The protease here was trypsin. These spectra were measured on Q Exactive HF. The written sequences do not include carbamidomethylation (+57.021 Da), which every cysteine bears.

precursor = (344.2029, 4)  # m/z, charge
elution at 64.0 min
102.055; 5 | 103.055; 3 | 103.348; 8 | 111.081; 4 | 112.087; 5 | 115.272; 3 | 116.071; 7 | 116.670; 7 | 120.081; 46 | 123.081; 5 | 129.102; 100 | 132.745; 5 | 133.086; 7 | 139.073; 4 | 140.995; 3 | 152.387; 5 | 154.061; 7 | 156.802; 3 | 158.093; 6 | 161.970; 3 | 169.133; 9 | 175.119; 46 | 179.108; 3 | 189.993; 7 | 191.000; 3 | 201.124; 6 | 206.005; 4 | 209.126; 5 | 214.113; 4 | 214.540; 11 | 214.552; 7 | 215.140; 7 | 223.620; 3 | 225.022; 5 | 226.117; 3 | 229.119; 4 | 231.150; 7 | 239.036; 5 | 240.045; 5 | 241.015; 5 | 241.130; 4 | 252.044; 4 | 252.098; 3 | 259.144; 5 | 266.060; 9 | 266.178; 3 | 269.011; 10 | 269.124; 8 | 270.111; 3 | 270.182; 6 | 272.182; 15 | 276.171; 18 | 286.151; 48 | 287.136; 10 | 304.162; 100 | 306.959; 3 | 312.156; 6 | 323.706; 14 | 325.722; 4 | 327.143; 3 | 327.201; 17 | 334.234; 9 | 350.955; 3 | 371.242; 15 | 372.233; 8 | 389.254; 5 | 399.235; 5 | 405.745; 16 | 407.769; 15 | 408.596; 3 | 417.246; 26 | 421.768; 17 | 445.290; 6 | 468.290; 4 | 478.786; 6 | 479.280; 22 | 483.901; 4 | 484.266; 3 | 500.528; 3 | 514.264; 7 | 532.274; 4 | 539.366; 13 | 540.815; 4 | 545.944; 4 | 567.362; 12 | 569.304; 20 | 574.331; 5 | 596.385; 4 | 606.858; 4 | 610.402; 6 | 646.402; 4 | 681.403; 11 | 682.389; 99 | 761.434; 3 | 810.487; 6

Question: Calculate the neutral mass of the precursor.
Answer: The value is 1372.782 Da, the product of (m/z − 1.00728) and 4.

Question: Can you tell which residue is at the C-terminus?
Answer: R, that is, arginine.

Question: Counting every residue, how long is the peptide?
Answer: 11 residues in total.

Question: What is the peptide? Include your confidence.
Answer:
  FKLTRPVDLER - 99%

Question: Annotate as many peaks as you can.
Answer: 102.055 [Imm-E]; 112.087 [Imm-R-NH3]; 120.081 [Imm-F]; 158.093 [y1-NH3]; 175.119 [y1]; 209.126 [y3++]; 259.144 [b2-NH3]; 276.171 [b2]; 286.151 [y2-H2O]; 287.136 [y2-NH3]; 304.162 [y2]; 312.156 [internal PVD]; 323.706 [b5++]; 371.242 [b3-H2O]; 372.233 [b6++]; 389.254 [b3]; 399.235 [y3-H2O]; 417.246 [y3]; 421.768 [b7++]; 468.290 [internal LTRP]; 479.280 [b8++]; 484.266 [y8-H2O++]; 514.264 [y4-H2O]; 532.274 [y4]; 540.815 [y9-H2O++]; 646.402 [b5]

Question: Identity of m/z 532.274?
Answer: That's y4 at m/z 532.274, in other words the last 4 residues (DLER), charge 1+.

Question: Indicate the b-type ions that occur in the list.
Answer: b2, b3, b5, b6, b7 and b8.

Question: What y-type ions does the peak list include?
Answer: y1, y2, y3 and y4.